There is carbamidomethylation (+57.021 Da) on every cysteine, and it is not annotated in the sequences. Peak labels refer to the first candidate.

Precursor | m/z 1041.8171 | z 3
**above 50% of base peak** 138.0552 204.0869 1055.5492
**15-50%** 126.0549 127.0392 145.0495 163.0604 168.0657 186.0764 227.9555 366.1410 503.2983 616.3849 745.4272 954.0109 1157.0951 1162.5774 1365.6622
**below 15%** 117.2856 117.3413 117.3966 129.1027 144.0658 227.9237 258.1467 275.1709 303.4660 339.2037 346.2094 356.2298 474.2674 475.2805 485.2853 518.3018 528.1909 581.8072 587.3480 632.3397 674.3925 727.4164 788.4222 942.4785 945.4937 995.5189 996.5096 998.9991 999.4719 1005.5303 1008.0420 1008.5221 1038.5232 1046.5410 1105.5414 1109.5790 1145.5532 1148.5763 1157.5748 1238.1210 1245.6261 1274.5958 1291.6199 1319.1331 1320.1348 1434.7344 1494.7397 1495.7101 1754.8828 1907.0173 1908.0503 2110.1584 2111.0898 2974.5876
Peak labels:
| m/z | ion |
|---|---|
| 129.1027 | y1-H2O |
| 138.0552 | HexNAc fragment |
| 144.0658 | HexNAc fragment |
| 168.0657 | HexNAc-2H2O |
| 186.0764 | HexNAc-H2O |
| 204.0869 | HexNAc |
| 258.1467 | y2-NH3 |
| 275.1709 | y2 |
| 339.2037 | b3-NH3 |
| 346.2094 | y3 |
| 356.2298 | b3 |
| 366.1410 | HexHexNAc |
| 474.2674 | y4 |
| 485.2853 | b4-H2O |
| 503.2983 | b4 |
| 518.3018 | int(KFLE) |
| 528.1909 | Hex2HexNAc |
| 581.8072 | y10++ |
| 587.3480 | y5 |
| 616.3849 | b5 |
| 674.3925 | y6 |
| 727.4164 | b6-H2O |
| 745.4272 | b6 |
| 788.4222 | y7 |
| 954.0109 | Y0++ |
| 1005.5303 | b8 |
| 1055.5492 | Y1++ |
| 1145.5532 | y10-NH3 |
| 1157.0951 | Y2++ |
| 1162.5774 | y10 |
| 1238.1210 | Y3++ |
| 1274.5958 | y11-NH3 |
| 1291.6199 | y11 |
| 1319.1331 | Y4++ |
| 1907.0173 | Y0 |
Assignment: LNKFLEPYN[Glycan:HexNAc2Hex5]NSIQAQK
ID confidence: very likely, 90%
PTMs: an N-glycan of composition HexNAc2Hex5 on N9
Chemical formula: C132H211N25O61
Monoisotopic mass: 3122.4177 Da
Precursor error: +3.8 ppm
Intensity explained: 66%

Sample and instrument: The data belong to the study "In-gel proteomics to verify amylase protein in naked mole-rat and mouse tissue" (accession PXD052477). Species in the dataset: Mus musculus and Heterocephalus glaber. Cleaved with trypsin. Fragmentation: HCD; instrument: Orbitrap Exploris 480.